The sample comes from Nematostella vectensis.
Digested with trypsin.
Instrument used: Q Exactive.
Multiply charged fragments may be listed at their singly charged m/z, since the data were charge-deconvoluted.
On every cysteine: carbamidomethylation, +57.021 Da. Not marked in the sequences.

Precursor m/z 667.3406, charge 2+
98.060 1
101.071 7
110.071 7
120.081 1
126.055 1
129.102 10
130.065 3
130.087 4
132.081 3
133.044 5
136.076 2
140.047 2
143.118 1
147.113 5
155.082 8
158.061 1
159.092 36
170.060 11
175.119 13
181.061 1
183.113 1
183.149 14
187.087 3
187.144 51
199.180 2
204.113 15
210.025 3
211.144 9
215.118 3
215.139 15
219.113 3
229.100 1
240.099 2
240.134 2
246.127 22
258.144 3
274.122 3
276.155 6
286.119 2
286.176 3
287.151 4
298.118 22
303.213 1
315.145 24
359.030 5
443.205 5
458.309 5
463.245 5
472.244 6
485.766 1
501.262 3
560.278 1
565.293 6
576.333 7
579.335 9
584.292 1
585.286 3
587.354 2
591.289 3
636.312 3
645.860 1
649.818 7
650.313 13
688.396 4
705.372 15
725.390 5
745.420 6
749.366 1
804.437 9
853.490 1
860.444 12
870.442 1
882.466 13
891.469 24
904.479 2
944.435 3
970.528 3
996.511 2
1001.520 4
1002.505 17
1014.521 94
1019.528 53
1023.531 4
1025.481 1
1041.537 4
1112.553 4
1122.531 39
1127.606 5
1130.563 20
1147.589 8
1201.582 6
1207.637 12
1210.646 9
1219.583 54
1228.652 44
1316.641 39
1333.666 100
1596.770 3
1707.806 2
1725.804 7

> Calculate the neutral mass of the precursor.
Mass (neutral) 1332.667 Da, computed as (m/z − 1.00728) × 2.

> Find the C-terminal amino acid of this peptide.
It is arginine (R).

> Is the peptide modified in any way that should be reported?
Negative.

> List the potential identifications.
WQQSVELCKR
Chance of being right: 99%

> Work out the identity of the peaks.
imm(Q)	101.071
imm(C(cam))	133.044
imm(W)	159.092
y1	175.119
a2	287.151
b2-NH3	298.118
y2	303.213
b2	315.145
b3	443.205
y3	463.245
y8-H2O++	501.262
y9-H2O++	565.293
y4	576.333
y5	705.372
y6	804.437
y7	891.469
y8-H2O	1001.520
y8-NH3	1002.505
y8	1019.528
y9-NH3	1130.563
y9	1147.589
prec	1333.666

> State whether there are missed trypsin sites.
Missed cleavages: 1; C-terminal to K9.